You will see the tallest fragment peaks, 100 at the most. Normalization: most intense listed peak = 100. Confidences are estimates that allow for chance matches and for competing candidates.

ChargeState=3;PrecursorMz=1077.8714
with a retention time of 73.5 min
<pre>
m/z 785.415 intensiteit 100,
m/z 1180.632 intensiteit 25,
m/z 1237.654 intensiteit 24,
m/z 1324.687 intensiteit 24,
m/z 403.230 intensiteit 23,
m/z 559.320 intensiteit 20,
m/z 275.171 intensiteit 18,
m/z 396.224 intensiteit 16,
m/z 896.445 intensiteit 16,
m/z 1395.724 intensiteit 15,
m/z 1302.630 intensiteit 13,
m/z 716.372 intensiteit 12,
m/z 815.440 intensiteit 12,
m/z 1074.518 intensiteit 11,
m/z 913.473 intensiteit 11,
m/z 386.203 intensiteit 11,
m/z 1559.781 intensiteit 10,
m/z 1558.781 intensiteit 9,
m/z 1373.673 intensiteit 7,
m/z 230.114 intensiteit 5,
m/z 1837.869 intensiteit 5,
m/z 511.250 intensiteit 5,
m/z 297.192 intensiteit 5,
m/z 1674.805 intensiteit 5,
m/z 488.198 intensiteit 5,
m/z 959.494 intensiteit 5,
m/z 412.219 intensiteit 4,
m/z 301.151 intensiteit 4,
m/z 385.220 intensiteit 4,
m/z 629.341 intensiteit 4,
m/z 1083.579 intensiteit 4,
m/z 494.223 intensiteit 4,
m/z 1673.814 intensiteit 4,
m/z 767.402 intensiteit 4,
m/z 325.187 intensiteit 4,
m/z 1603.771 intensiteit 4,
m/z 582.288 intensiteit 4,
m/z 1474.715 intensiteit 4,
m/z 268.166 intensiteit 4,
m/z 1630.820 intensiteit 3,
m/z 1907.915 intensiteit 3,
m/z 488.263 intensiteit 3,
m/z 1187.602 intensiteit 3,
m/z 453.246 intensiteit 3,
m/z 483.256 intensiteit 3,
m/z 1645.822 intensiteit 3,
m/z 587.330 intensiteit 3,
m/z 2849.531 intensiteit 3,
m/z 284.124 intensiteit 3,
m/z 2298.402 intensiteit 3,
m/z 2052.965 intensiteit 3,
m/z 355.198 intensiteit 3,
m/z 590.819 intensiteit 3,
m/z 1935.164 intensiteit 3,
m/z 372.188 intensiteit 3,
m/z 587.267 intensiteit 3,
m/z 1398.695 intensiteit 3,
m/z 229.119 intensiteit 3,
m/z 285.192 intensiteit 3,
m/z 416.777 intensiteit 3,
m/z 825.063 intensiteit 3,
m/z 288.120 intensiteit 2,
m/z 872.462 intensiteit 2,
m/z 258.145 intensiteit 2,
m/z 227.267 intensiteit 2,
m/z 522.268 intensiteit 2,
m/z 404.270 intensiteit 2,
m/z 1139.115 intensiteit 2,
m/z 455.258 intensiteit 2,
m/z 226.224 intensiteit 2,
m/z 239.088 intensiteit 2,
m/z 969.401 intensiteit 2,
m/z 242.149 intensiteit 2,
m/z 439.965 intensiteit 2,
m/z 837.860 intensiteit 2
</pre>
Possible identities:
1. SPFRVEVGSDLDATQAYASGPGLQPEGVQAGK 99%
PTMs: none | Formula: C140H219N39O49 | Calculated mass: 3230.5844 Da | Matched intensity: 84% | Backbone bonds with an ion: 22 of 31 | Residues whose order the peaks leave open: S1-R4, Q15-A16, G22-L23, P25-E26, G27-V28, A30-K32
Assignments: internal VE 229.119, internal TQ 230.114, internal LQ 242.149, y(3)-NH3 258.145, internal PGL 268.166, y(3) 275.171, internal PEG 284.124, internal DAT 288.120, internal ATQ 301.151, internal GPGL 325.187, internal ATQA 372.188, y(4)-H2O 385.220, y(4)-NH3 386.203, internal PGLQ 396.224, y(4) 403.230, b(4) 488.263, internal PEGVQ 511.250, y(6) 559.320, internal PEGVQA 582.288, b(5) 587.330, y(12)++ 590.819, internal PFRVE 629.341, b(6) 716.372, y(8)-H2O 767.402, y(8) 785.415, b(7) 815.440, b(8) 872.462, y(9)-NH3 896.445, y(9) 913.473, b(9) 959.494, b(10) 1074.518, y(11) 1083.579, y(12) 1180.632, b(11) 1187.602, y(13) 1237.654, b(12) 1302.630, y(14) 1324.687, b(13) 1373.673, y(15) 1395.724, b(14) 1474.715, y(16) 1558.781, y(16) isotope 1559.781, a(16) 1645.822, b(16) 1673.814, b(16) isotope 1674.805, b(18) 1907.915

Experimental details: The protease here was trypsin. For these measurements the instrument was Q Exactive.